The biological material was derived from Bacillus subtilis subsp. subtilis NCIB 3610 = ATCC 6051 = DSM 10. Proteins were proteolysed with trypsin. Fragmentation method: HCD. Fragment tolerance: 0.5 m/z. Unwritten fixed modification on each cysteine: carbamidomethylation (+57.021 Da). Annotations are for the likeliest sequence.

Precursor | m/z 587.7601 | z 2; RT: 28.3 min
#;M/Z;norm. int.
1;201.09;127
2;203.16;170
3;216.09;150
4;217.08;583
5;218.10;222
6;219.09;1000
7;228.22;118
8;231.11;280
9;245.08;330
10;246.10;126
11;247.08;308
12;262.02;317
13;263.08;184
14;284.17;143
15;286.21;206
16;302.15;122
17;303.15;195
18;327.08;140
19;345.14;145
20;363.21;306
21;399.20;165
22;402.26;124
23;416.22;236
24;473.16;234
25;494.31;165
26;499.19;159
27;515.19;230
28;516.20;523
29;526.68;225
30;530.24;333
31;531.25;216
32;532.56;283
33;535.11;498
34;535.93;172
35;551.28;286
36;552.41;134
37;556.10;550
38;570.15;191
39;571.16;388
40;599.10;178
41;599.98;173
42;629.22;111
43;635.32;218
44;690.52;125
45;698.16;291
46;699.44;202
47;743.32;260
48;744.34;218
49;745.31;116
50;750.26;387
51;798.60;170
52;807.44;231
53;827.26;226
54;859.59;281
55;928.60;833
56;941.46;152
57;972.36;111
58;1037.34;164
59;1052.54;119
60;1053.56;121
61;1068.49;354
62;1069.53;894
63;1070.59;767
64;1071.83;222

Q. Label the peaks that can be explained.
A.
m/z 363.21: y3
m/z 494.31: y4
m/z 551.28: y5
m/z 698.16: y6
m/z 827.26: y7
m/z 928.60: y8
m/z 247.08: b2
m/z 345.14: y3-H2O
m/z 219.09: a2
m/z 552.41: y5 M+1

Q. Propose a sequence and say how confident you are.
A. M[Oxidation]VTEFGMSEK
Est. probability: 0.99
Other contenders: none close

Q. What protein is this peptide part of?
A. ATP-dependent zinc metalloprotease FtsH (ftsH, P37476), residues 510 to 519.

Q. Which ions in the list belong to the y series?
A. y3, y4, y5, y6, y7 and y8.